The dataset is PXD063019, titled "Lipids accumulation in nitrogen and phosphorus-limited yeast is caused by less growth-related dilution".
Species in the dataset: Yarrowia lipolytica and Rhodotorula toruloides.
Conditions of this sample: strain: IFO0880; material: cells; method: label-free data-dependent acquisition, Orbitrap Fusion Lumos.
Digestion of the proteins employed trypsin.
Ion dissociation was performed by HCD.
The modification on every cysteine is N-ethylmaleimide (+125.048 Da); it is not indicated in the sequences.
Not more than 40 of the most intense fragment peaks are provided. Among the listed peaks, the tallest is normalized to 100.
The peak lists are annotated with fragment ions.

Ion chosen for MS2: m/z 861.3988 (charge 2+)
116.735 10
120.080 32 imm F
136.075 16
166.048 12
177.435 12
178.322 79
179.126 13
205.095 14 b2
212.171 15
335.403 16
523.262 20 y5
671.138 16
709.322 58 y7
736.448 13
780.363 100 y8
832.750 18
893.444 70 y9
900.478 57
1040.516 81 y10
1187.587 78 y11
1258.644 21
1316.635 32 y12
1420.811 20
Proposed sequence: FGNSEFFIAGESFGGR - confident
Formula: C79H108N20O24 | Error: -0.9 ppm | Intensity explained: 60% | Measured neutral mass: 1720.783 Da